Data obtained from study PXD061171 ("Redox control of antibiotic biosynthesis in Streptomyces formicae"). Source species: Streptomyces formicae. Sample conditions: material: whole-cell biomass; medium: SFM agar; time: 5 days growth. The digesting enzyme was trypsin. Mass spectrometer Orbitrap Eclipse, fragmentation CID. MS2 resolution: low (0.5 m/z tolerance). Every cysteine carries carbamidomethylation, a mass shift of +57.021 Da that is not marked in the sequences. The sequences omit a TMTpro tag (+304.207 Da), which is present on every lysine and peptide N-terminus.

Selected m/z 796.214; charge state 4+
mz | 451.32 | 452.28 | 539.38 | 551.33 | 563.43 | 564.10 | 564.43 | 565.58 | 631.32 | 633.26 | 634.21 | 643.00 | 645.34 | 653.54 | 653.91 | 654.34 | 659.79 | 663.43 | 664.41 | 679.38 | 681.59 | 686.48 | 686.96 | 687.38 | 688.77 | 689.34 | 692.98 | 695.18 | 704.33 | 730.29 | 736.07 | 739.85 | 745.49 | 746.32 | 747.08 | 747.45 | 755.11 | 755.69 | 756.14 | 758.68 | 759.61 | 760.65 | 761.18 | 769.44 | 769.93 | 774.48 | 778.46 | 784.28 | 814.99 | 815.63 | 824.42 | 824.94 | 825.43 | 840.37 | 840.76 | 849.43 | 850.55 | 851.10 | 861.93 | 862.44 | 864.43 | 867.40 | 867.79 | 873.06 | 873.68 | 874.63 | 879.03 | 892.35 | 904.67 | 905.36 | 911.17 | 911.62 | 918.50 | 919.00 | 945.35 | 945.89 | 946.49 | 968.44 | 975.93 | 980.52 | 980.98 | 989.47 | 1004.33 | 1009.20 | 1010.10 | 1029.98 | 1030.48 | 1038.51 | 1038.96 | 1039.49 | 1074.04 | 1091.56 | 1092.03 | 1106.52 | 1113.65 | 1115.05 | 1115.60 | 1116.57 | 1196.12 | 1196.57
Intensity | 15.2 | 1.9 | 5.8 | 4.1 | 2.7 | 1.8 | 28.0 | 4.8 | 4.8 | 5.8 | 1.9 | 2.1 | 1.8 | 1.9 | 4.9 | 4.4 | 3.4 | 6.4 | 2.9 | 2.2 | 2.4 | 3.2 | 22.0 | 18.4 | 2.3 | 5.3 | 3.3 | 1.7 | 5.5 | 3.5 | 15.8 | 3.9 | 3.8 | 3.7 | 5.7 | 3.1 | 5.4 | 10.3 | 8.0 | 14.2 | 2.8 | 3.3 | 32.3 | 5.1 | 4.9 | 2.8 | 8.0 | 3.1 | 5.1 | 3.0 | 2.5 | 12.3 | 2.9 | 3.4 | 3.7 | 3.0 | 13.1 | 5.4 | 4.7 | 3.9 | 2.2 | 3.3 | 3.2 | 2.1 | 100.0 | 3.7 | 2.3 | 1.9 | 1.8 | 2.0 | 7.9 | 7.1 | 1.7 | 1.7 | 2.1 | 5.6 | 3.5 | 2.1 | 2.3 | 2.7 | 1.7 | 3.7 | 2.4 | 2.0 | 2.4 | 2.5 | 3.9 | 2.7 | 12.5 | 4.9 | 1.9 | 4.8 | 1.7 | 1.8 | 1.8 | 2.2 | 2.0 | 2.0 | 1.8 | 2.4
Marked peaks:
ion	m/z
y1 +K	451.32
y2 +L	564.43
y3 +V	663.43
b9^2+	758.68
b11^2+ +LA	850.55
y12-H2O^2+	824.94
y1 iso1	452.28
y2 iso1	565.58
y3 iso1	664.41
What it could be:
* VVAAKPDLILAGDM[+15.9949]QDEQVLK (99%)
PTMs: oxidation on M14
Calculated mass: 3180.8250 Da
Backbone bonds with an ion: 5 of 20
Source protein: Iron(III) dicitrate transport system, periplasmic iron-binding protein FecB (KY5_3421, A0A291Q9R6)
Species: Streptomyces formicae
Measured neutral mass: 3180.827 Da